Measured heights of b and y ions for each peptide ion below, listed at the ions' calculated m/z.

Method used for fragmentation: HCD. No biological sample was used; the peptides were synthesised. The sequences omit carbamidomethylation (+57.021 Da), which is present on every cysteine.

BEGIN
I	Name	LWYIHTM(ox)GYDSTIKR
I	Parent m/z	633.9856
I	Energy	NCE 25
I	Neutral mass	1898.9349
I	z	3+
175.119, int 4 <y_1>
300.171, int 25 <b_2>
302.692, int 3 <y_5^2>
463.234, int 5 <b_3>
470.248, int 2 <y_8^2>
517.346, int 1 <y_4>
543.766, int 1 <y_9^2>
594.290, int 6 <y_10^2>
604.378, int 6 <y_5>
662.819, int 22 <y_11^2>
719.361, int 15 <y_12^2>
800.893, int 100 <y_13^2>
893.933, int 27 <y_14^2>
939.489, int 3 <y_8>
1187.573, int 2 <y_10>
END

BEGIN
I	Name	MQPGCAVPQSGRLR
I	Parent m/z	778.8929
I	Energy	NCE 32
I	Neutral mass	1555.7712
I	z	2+
175.119, int 9 <y_1>
260.106, int 17 <b_2>
288.203, int 3 <y_2>
407.238, int 5 <y_7^2>
649.343, int 100 <y_12^2>
713.373, int 4 <y_13^2>
744.317, int 3 <b_7>
813.469, int 25 <y_7>
912.537, int 5 <y_8>
1143.605, int 3 <y_10>
1200.627, int 2 <y_11>
1297.679, int 20 <y_12>
1382.667, int 3 <b_13>
END

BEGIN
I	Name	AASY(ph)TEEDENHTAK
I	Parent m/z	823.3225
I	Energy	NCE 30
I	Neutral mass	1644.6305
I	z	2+
143.081, int 26 <b_2>
147.113, int 17 <y_1>
218.150, int 16 <y_2>
230.114, int 19 <b_3>
319.198, int 29 <y_3>
456.257, int 22 <y_4>
473.143, int 13 <b_4>
570.299, int 20 <y_5>
574.191, int 5 <b_5>
587.255, int 6 <y_10^2>
699.342, int 28 <y_6>
708.769, int 24 <y_11^2>
752.285, int 100 <y_12^2>
787.804, int 29 <y_13^2>
943.412, int 58 <y_8>
1072.454, int 53 <y_9>
1173.502, int 96 <y_10>
1327.447, int 4 <b_11>
1416.531, int 5 <y_11>
1503.563, int 6 <y_12>
END

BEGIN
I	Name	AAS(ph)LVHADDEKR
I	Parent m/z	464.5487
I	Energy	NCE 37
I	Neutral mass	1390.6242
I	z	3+
143.081, int 17 <b_2>
175.119, int 40 <y_1>
216.632, int 3 <y_3^2>
274.145, int 2 <y_4^2>
303.214, int 49 <y_2>
310.080, int 3 <b_3>
331.659, int 2 <y_5^2>
367.177, int 3 <y_6^2>
432.257, int 28 <y_3>
435.707, int 99 <y_7^2>
485.241, int 14 <y_8^2>
541.783, int 3 <y_9^2>
547.283, int 29 <y_4>
662.310, int 42 <y_5>
733.348, int 100 <y_6>
870.406, int 69 <y_7>
969.475, int 10 <y_8>
END